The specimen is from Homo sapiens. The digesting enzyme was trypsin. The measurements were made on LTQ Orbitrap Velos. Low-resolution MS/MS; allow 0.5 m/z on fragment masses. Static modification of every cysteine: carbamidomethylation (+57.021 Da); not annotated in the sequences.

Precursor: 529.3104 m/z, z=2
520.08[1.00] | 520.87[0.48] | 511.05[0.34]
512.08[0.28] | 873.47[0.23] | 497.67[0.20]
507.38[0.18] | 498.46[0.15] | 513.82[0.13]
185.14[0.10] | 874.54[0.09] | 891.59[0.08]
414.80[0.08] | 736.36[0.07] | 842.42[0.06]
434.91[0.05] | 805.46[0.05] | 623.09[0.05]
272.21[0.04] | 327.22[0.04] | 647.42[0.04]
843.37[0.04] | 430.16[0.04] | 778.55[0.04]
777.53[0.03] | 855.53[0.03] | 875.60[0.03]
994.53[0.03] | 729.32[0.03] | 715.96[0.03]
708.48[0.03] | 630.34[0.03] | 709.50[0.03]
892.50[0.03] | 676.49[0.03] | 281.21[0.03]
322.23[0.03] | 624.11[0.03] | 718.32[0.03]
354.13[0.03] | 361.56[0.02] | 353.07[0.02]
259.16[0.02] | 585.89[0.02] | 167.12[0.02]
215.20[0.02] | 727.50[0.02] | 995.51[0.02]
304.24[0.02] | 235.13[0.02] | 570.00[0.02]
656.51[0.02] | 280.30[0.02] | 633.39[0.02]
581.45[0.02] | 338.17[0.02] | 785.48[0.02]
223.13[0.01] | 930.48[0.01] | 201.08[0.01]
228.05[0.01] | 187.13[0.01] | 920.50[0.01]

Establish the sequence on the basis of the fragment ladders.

Precursor (2+) at m/z 529.3104: neutral mass 1056.606 Da.

Reading from the C-terminal end, the y series starts at water plus a proton (19.018):
y? 185.14: +166.12 = an unread stretch
y? 322.23: +137.09 = H
y? 676.49: +354.26 = an unread stretch
y? 777.53: +101.04 = T
y? 891.59: +114.06 = N
What remains between the final y ion and the whole peptide (MH+)? 166.02 = an unread stretch

b ladder from the N-terminus, baseline proton = 1.007:
b? 281.21: +280.20 = an unread stretch
b? 736.36: +455.15 = an unread stretch
b? 873.47: +137.11 = H
Subtracting water and the last b ion from MH+: 166.13 = an unread stretch

Result: [166.02 Da]NT[354.26 Da]H[166.12 Da], incomplete where a mass is shown.

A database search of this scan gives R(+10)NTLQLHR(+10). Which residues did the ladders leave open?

166.02: R(+10), 166.109 by calculation
354.26: LQL, 354.227 by calculation
166.12: R(+10), 166.109 by calculation
Its calculated mass is 1056.606 Da, and the precursor gives 1056.606.

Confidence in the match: 0.99
Matched peaks: 185.14 (y1), 322.23 (y2), 676.49 (y5), 777.53 (y6), 891.59 (y7), 281.21 (b2), 736.36 (b6), 873.47 (b7), 167.12 (y1-H2O), 304.24 (y2-H2O), 718.32 (b6-H2O), 855.53 (b7-H2O), 354.13 (a3), 520.08 (precursor-H2O²⁺), 874.54 (b7 iso1), 892.50 (y7 iso1)